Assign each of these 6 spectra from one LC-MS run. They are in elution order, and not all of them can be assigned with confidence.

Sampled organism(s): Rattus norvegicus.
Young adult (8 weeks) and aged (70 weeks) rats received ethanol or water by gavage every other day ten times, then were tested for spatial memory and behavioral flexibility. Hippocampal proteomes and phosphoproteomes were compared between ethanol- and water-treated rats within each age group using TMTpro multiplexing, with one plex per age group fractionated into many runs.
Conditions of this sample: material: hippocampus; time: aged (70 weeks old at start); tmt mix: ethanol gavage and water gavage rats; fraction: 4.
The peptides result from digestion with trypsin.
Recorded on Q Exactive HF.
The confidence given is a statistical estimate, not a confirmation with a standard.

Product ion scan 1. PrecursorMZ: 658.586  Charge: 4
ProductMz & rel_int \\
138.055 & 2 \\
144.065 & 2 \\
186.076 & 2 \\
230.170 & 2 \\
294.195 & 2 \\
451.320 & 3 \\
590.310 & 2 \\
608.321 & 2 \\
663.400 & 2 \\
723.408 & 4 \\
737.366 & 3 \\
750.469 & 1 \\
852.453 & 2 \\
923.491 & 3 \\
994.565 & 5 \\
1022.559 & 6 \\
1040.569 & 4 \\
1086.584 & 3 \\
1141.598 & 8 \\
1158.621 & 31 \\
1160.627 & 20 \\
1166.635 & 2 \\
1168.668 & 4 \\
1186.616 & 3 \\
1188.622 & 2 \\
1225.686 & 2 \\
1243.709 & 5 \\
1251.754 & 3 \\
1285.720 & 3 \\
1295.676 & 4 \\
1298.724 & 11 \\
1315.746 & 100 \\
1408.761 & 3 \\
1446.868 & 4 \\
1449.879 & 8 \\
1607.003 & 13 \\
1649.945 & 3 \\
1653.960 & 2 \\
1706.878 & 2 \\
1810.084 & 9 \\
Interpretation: [TMTpro]-ESSESTNT[Dehydrated]TIEDEDTK[TMTpro]VR, 0.15; [TMTpro]-ESSESTNTT[Dehydrated]IEDEDTK[TMTpro]VR, 0.15; [TMTpro]-ESSEST[Dehydrated]NTTIEDEDTK[TMTpro]VR, 0.05; [TMTpro]-ESSES[Dehydrated]TNTTIEDEDTK[TMTpro]VR, 0.05; something unlisted, 0.60
Labelled peaks for the leading candidate: 1295.676 y8, 737.366 b4, 1408.761 y9, 608.321 b3, 1706.878 y12, 1166.635 y7, 590.310 b3-18

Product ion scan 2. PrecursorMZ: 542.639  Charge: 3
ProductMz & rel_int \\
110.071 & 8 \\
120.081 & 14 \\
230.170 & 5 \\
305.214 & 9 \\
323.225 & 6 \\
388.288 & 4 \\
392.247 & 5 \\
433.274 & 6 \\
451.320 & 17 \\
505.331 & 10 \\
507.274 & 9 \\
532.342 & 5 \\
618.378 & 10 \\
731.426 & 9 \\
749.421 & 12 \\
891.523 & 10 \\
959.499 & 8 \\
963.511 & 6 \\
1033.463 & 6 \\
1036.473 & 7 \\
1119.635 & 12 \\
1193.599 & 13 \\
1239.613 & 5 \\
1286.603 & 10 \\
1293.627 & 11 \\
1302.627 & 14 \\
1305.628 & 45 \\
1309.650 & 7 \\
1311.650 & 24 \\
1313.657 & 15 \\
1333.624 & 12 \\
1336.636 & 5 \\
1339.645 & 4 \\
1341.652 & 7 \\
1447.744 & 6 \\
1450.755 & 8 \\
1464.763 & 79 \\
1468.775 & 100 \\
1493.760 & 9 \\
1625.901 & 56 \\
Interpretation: none found

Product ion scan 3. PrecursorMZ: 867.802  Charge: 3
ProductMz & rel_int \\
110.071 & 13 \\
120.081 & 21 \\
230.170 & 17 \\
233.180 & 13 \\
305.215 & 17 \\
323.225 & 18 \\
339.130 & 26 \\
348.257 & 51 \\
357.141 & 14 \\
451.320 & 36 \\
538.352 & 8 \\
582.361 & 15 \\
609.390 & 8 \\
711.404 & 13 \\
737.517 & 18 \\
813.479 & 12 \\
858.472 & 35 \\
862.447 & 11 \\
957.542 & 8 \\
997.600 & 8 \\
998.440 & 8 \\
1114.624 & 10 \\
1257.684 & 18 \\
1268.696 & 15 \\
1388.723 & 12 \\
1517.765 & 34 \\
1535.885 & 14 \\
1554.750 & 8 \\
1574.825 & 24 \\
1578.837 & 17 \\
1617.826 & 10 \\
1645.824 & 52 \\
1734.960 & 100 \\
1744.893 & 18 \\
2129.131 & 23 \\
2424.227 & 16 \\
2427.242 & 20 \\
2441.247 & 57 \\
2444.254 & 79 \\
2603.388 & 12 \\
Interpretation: [TMTpro]-QQNWDSLIAGDQLINQK[TMTpro] with a sodium ion in place of a proton (+21.982 Da) (unlocalised), 0.40; something unlisted, 0.60
Labelled peaks: 451.320 y1, 305.215 whole tag, 862.447 y13-17^2+, 1554.750 b11

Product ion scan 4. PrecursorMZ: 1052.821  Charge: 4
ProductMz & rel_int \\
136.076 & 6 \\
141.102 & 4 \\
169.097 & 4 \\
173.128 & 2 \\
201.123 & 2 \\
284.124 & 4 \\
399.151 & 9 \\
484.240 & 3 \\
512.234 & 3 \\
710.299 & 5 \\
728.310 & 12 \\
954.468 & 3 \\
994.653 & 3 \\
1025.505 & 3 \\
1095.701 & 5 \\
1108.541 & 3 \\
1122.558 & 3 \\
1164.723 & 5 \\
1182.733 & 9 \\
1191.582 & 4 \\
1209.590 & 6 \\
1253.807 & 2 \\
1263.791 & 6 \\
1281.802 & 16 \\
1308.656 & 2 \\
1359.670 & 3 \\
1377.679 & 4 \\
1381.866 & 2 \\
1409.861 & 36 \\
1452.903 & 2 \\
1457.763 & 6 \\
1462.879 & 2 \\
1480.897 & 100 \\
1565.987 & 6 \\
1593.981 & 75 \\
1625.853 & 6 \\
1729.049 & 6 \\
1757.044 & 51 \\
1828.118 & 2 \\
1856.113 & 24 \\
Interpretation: [TMTpro]-K[TMTpro]GSITSVQAIYVPADDLTDPAPATTFAHLDATTVL, 0.90
Mods: a TMTpro tag on the N-terminus and a TMTpro tag on K1
Monoisotopic mass: 4207.2550 Da
Labelled peaks: 1480.897 b9, 1593.981 b10, 1757.044 b11, 1409.861 b8, 1856.113 b12, 1281.802 b7, 399.151 internal-PADD, 1182.733 b6, 1263.791 b7-18, 136.076 imm. Y, 1625.853 y16, 1457.763 y14, 1729.049 a11, 1565.987 a10, 1095.701 b5, 1164.723 b6-18, 284.124 internal-PAD, 169.097 internal-PA, 141.102 internal-PA-28, 512.234 internal-PADDL, 994.653 b4, 1253.807 a7, 1381.866 a8, 173.128 internal-SI-28, 1452.903 a9, 1828.118 a12, 201.123 internal-SI, 1462.879 b9-18

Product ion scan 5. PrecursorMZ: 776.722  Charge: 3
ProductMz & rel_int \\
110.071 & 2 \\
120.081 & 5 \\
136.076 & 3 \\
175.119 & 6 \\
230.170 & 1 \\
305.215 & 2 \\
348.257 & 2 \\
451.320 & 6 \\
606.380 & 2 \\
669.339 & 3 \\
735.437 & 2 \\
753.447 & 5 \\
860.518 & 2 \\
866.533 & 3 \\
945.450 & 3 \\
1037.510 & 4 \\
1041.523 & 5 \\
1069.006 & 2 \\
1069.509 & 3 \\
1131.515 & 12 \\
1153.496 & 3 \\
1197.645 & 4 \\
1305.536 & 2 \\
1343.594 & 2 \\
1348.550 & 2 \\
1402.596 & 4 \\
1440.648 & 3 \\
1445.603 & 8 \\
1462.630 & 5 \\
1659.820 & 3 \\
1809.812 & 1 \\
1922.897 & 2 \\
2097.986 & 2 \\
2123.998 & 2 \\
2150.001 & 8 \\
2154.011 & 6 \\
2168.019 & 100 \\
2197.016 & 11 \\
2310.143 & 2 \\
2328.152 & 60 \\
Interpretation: [TMTpro]-TISFIPPDGEFELMSYR with a sodium ion in place of a proton (+21.982 Da); the site is not settled, 0.90
Protein match: AP-1 complex subunit mu-1 (Ap1m1, Q32Q06)
Position in protein: 252-268
Labelled peaks: 2328.152 prec, 1131.515 y9, 1445.603 y12-17, 175.119 y1, 753.447 b4, 120.081 imm. F, 1462.630 y12, 1197.645 b8, 136.076 imm. Y, 669.339 y5, 945.450 y7, 1659.820 b12, 866.533 b5, 606.380 b3, 1922.897 y16, 1348.550 y11-17, 305.215 whole tag, 735.437 b4-18, 1809.812 y15

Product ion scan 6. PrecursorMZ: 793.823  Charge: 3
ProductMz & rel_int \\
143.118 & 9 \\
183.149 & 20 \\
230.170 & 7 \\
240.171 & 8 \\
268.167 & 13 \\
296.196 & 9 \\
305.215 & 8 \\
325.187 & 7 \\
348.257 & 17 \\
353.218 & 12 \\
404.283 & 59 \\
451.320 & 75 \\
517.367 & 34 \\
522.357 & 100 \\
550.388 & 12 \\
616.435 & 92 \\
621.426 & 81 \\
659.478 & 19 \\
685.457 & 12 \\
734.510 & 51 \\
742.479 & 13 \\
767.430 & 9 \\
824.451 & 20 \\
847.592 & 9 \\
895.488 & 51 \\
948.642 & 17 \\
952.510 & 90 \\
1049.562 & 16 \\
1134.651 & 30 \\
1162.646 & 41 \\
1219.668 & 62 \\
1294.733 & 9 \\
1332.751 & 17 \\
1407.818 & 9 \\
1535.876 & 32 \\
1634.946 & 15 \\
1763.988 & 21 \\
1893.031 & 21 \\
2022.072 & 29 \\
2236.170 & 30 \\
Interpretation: [TMTpro]-VLVC[Trioxidation]GAGPIGIVTLLVAK[TMTpro], 0.90
Mods: a TMTpro tag on the N-terminus, trioxidation on C4 and a TMTpro tag on K18
Monoisotopic mass: 2378.4468 Da
Protein match: Sorbitol dehydrogenase (Sord, P27867)
Position in protein: 176-193
Labelled peaks: 522.357 y2, 616.435 b3, 952.510 b7, 621.426 y3, 451.320 y1, 1219.668 b10, 404.283 b1, 895.488 b6, 734.510 y4, 1162.646 b9, 517.367 b2, 1134.651 a9, 824.451 b5, 1332.751 b11, 948.642 y6, 1049.562 b8, 268.167 internal-GPI, 847.592 y5, 767.430 b4, 305.215 whole tag, 325.187 internal-GPIG